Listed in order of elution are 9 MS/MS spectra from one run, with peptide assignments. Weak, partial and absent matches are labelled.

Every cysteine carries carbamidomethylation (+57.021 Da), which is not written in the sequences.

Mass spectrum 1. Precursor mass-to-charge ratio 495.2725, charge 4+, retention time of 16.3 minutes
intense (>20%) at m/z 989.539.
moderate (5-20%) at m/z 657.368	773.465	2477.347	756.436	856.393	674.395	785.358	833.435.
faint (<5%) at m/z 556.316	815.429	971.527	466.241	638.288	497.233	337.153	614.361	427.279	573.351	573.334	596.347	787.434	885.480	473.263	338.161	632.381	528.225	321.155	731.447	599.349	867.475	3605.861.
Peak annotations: no ion series assigned
Proposed sequence: no peptide assigned
Measured neutral mass: 1977.061 Da

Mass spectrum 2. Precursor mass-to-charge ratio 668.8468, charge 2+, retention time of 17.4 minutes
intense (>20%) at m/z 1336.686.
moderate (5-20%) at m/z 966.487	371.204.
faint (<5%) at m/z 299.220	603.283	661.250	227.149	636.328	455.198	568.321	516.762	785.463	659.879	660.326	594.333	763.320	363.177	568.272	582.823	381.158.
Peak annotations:
prec+: 1336.686
y8+: 966.487
b3+: 371.204
prec-NH3++: 660.326
Proposed sequence: RVDPQHQGPFR (60%)
Measured neutral mass: 1335.679 Da

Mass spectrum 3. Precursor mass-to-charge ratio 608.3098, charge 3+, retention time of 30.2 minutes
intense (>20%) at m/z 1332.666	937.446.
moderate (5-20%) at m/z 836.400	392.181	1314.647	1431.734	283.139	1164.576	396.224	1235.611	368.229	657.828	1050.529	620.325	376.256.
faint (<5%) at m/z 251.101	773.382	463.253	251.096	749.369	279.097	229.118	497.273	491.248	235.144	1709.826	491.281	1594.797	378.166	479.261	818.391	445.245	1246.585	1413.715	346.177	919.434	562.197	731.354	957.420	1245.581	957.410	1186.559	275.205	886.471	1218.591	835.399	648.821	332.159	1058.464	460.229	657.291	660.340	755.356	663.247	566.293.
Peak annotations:
y12+: 1332.666
y8+: 937.446
y7+: 836.400
b3+: 392.181
y13+: 1431.734
int(PAN): 283.139
y10+: 1164.576
int(PANI): 396.224
y11+: 1235.611
y12-H2O++: 657.828
y9+: 1050.529
y5+: 620.325
y3+: 376.256
int(DY-CO): 251.101
b7+: 773.382
a4+: 463.253
y6+: 749.369
int(DY): 279.097
b2+: 229.118
int(PANIT): 497.273
b4+: 491.248
y15+: 1709.826
y4+: 491.281
y14+: 1594.797
int(DYV): 378.166
y7-H2O+: 818.391
y13-H2O+: 1413.715
y8-H2O+: 919.434
y6-H2O+: 731.354
b11-NH3+: 1186.559
y2+: 275.205
b8+: 886.471
y11-NH3+: 1218.591
Proposed sequence: LDYVPANITSEEDTKK (99%)
PTMs: none; Formula: C79H127N19O30; Measured neutral mass: 1821.908 Da; Order not fixed by the main ion series: none

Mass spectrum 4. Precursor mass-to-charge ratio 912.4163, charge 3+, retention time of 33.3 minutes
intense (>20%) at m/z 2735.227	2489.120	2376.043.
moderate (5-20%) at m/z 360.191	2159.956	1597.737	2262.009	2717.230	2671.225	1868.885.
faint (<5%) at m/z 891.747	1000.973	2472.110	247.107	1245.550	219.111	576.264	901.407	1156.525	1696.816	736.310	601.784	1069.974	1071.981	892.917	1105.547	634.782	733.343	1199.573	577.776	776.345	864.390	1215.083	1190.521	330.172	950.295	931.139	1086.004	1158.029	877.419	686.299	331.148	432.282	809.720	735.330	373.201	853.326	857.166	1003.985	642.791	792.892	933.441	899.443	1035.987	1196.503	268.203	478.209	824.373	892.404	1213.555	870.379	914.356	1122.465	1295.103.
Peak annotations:
prec+: 2735.227
y23+: 2489.120
y22+: 2376.043
b3+: 360.191
y20+: 2159.956
y15+: 1597.737
y18+: 1868.885
y23-NH3+: 2472.110
b2+: 247.107
b5+: 576.264
y16+: 1696.816
b6+: 736.310
y20-NH3++: 1071.981
y13++: 735.330
y17++: 899.443
Proposed sequence: M(ox)VLDTCMATVGAVSNPDHM(ox)NQNLGK (90%)
PTMs: oxidation on M1 and oxidation on M19; Formula: C110H183N33O40S4; Measured neutral mass: 2734.227 Da; Order not fixed by the main ion series: M1-V2, D4-T5, G11-A12, V13-K25

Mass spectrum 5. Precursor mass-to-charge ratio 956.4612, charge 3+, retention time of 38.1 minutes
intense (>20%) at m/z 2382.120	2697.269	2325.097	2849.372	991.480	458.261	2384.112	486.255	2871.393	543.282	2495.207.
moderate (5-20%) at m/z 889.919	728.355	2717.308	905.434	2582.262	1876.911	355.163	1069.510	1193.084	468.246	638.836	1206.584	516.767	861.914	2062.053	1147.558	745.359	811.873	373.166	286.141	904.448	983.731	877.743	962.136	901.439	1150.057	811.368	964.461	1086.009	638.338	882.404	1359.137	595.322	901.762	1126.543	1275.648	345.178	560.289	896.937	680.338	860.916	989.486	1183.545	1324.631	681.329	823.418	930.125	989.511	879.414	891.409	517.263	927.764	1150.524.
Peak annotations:
y22+: 2382.120
y25+: 2697.269
y21+: 2325.097
a5+: 458.261
b5+: 486.255
b6+: 543.282
y23+: 2495.207
b8+: 728.355
y24+: 2582.262
b4-H2O+: 355.163
y8++: 468.246
y9++: 516.767
b4+: 373.166
b3+: 286.141
y12++: 638.338
y12+: 1275.648
a4+: 345.178
y10++: 560.289
b9+: 891.409
Proposed sequence: AVDSLGGQYWTAEDVGVSPSDLESTRK (90%)
PTMs: none; Formula: C123H191N33O46; Measured neutral mass: 2866.362 Da; Order not fixed by the main ion series: A1-V2, G7-Q8, W10-V15, G16-V17, S20-K27

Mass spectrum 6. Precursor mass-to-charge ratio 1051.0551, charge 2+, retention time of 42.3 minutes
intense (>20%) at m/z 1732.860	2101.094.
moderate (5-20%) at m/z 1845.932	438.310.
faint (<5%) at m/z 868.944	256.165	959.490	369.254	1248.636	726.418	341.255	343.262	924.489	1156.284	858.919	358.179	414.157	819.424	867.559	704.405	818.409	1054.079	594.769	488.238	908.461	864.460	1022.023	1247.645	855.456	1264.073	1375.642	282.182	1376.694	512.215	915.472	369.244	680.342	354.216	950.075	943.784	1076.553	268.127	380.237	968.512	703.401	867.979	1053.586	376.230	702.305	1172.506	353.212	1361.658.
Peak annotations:
y17+: 1732.860
prec+: 2101.094
y18+: 1845.932
b3+: 256.165
b4+: 369.254
b7+: 726.418
a4+: 341.255
int(PPY): 358.179
y16++: 818.409
y13+: 1247.645
int(ALP): 282.182
y10+: 1076.553
b10+: 968.512
y7+: 703.401
Proposed sequence: LAALPPYQGGGEMIASVALDK (90%)
PTMs: none; Formula: C94H153N23O29S; Measured neutral mass: 2100.096 Da; Order not fixed by the main ion series: L1-A3, P6-Y7, E12-I14, A15-K21

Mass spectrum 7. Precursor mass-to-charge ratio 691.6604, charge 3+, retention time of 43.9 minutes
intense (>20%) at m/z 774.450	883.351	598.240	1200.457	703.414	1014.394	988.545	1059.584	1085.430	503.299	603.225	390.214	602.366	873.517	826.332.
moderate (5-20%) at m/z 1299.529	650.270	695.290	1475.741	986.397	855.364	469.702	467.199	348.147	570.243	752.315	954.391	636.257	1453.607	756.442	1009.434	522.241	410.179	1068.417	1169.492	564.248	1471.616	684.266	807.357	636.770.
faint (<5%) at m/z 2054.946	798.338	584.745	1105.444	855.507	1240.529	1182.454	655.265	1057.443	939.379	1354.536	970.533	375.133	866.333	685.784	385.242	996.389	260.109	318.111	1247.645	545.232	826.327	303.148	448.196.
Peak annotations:
y7+: 774.450
b9+: 883.351
b6+: 598.240
b12+: 1200.457
y6+: 703.414
b10+: 1014.394
y9+: 988.545
y10+: 1059.584
b11+: 1085.430
y4+: 503.299
int(PMGMAD): 603.225
y3+: 390.214
y5+: 602.366
y8+: 873.517
b8+: 826.332
b13+: 1299.529
b13++: 650.270
b7+: 695.290
y14+: 1475.741
a10+: 986.397
a9+: 855.364
b5+: 467.199
b7++: 348.147
a6+: 570.243
b15-H2O+: 1453.607
y7-H2O+: 756.442
b4+: 410.179
b15+: 1471.616
a8+: 798.338
y8-H2O+: 855.507
b12-H2O+: 1182.454
a11+: 1057.443
y9-H2O+: 970.533
int(GMAD): 375.133
b9-NH3+: 866.333
b14++: 685.784
int(ATVL): 385.242
b10-H2O+: 996.389
int(MAD): 318.111
y12+: 1247.645
Proposed sequence: SGHQGMPMGMADVATVLWGK (99%)
PTMs: none; Formula: C89H141N25O26S3; Measured neutral mass: 2071.959 Da; Order not fixed by the main ion series: S1-Q4, W18-K20

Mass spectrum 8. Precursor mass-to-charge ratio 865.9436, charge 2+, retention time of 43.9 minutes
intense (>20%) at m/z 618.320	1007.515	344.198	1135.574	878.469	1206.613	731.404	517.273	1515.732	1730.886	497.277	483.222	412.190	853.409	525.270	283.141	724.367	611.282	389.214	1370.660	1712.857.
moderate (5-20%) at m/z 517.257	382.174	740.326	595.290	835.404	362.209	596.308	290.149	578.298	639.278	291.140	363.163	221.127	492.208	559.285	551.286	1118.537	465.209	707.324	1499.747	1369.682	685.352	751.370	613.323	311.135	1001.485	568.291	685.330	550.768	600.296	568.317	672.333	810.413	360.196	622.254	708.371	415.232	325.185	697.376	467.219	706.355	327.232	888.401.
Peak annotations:
y5+: 618.320
y8+: 1007.515
b3-H2O+: 344.198
y9+: 1135.574
y7+: 878.469
y10+: 1206.613
y6+: 731.404
y4+: 517.273
prec+: 1730.886
a4+: 497.277
int(TFYA): 483.222
int(TFY): 412.190
b7+: 853.409
b4+: 525.270
b6+: 724.367
y3+: 389.214
int(FYA): 382.174
y10-NH3++: 595.290
b7-H2O+: 835.404
b3+: 362.209
b5+: 596.308
y2+: 290.149
b5-H2O+: 578.298
int(YAQ): 363.163
int(YAQE): 492.208
y9-H2O++: 559.285
y9-NH3+: 1118.537
y11+: 1369.682
y9++: 568.291
a5+: 568.317
b6-H2O+: 706.355
Proposed sequence: ITFYAQEFLTQVDR (99%)
PTMs: none; Formula: C80H119N19O24; Measured neutral mass: 1729.873 Da; Order not fixed by the main ion series: I1-F3, D13-R14

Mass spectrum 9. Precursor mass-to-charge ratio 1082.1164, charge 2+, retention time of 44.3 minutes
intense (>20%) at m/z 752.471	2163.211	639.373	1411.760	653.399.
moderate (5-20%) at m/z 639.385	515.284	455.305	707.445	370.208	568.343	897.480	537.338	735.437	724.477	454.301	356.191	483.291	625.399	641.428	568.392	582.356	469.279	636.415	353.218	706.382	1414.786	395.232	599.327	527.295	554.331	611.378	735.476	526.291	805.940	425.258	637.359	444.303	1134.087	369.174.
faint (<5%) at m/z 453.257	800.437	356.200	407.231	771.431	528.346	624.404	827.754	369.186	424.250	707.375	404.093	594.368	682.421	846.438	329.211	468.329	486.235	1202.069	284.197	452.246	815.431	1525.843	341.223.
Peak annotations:
b8+: 752.471
prec+: 2163.211
y14+: 1411.760
b7+: 639.385
y5+: 515.284
b4+: 370.208
b6+: 568.343
b8-NH3+: 735.437
a8+: 724.477
int(GQAV): 356.191
b5+: 469.279
y14++: 706.382
int(PPGSF): 486.235
int(VAL): 284.197
b5-NH3+: 452.246
Proposed sequence: LGQAVVALPPGSFLQAVPAAEK (90%)
PTMs: none; Formula: C100H163N25O28; Measured neutral mass: 2162.218 Da; Order not fixed by the main ion series: L1-A4, P9-V17, P18-K22

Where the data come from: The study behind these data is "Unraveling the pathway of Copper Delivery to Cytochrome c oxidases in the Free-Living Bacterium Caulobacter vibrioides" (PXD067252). The sample derives from Caulobacter vibrioides NA1000. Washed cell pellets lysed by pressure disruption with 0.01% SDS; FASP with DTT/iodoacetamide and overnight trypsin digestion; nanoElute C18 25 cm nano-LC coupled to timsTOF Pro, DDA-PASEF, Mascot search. The proteins underwent trypsin digestion. Instrument | timsTOF Pro.